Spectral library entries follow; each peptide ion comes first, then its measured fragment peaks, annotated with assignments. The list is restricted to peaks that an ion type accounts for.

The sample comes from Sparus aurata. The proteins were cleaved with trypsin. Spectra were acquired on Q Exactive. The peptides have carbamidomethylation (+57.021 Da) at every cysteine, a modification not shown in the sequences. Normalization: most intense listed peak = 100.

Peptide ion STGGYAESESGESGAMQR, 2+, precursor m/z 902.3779
	136.075, 43 [imm. Y]
	175.118, 14 [y1]
	189.087, 7 [b2]
	201.086, 12 [internal-AE]
	278.113, 8 [internal-GGY]
	303.129, 8 [b4]
	349.150, 9 [internal-GGYA]
	364.149, 9 [internal-YAE]
	505.251, 9 [y4]
	519.220, 10 [b6-H2O]
	562.275, 11 [y5]
	649.307, 37 [y6]
	835.369, 35 [y8]
	922.402, 53 [y9]
	1033.436, 10 [y10-H2O]
	1051.441, 29 [y10]
	1138.479, 100 [y11]
	1249.511, 16 [y12-H2O]
	1267.522, 57 [y12]
	1338.562, 51 [y13]
Match probability: 99%